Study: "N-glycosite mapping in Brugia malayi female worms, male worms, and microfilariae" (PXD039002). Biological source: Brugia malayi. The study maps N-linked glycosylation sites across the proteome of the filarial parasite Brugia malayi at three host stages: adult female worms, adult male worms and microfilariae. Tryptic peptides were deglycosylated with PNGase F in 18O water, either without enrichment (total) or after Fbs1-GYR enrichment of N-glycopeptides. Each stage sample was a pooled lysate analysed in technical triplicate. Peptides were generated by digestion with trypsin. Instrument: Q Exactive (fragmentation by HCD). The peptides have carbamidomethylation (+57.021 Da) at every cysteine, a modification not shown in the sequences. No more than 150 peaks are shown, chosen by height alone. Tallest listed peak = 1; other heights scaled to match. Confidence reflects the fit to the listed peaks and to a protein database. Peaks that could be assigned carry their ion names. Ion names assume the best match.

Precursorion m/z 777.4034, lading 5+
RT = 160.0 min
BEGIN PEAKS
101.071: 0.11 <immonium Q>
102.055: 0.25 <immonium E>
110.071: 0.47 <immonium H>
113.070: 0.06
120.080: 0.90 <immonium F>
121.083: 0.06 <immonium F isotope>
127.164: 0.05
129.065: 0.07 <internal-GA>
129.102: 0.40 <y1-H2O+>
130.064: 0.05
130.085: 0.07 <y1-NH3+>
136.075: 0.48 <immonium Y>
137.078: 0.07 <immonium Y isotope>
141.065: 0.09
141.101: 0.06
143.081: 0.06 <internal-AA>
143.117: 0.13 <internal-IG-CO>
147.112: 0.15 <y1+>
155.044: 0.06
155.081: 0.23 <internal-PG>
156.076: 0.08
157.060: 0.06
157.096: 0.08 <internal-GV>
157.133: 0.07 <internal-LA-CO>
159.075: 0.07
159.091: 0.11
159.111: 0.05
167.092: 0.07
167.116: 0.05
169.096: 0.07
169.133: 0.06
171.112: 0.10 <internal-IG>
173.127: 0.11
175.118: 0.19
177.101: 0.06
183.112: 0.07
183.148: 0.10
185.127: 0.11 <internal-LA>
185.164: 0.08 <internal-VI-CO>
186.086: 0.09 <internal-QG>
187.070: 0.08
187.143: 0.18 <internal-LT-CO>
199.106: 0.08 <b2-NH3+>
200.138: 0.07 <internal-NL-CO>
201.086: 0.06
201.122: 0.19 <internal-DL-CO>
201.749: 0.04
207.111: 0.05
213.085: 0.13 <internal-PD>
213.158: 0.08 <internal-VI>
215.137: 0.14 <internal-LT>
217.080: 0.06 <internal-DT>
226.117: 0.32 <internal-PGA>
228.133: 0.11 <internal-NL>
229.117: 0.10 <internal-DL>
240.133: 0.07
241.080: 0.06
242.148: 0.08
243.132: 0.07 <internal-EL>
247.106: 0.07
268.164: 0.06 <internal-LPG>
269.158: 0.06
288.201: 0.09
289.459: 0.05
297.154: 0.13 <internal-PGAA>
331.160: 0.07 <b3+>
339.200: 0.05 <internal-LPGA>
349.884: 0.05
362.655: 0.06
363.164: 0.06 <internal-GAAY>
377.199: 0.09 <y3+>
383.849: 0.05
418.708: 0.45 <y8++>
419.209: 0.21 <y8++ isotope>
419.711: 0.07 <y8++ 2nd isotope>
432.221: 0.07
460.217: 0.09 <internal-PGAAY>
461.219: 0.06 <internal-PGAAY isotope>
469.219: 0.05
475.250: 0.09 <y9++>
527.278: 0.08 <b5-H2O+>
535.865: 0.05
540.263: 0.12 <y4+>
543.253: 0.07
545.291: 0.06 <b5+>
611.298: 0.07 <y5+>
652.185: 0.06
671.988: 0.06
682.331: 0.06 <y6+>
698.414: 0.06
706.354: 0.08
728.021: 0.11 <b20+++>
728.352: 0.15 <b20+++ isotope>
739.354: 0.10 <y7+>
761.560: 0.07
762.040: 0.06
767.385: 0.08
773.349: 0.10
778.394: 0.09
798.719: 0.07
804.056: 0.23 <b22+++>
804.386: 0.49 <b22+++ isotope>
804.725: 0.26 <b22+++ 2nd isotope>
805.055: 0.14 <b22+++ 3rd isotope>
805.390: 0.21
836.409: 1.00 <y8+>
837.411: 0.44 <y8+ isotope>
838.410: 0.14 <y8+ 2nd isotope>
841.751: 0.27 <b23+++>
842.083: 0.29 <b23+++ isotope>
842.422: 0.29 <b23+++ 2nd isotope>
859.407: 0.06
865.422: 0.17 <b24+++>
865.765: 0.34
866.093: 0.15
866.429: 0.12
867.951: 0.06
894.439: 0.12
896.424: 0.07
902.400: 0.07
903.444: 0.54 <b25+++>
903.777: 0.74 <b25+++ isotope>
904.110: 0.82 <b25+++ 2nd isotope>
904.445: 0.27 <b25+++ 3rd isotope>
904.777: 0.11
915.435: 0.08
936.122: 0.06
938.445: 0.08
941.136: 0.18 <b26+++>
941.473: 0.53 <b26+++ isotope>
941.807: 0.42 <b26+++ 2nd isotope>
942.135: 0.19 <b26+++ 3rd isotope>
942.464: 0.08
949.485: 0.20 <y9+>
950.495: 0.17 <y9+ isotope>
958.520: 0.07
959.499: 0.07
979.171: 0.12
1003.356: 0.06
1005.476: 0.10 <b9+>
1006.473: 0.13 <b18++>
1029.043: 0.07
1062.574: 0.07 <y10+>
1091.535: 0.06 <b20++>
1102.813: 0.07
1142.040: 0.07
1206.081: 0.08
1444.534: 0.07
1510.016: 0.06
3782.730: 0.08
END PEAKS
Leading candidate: KSDLTPDTFVIYQGHHGDIGVELANLILPGAAYTEK
Probability: 90%
Modified residues: none
Explained intensity: 73%
Observed mass: 3881.981 Da
Residues whose order the peaks leave open: K1-D3, L4-T5, P6-F9, V10-D18, I19-G20, V21-E22, T34-E35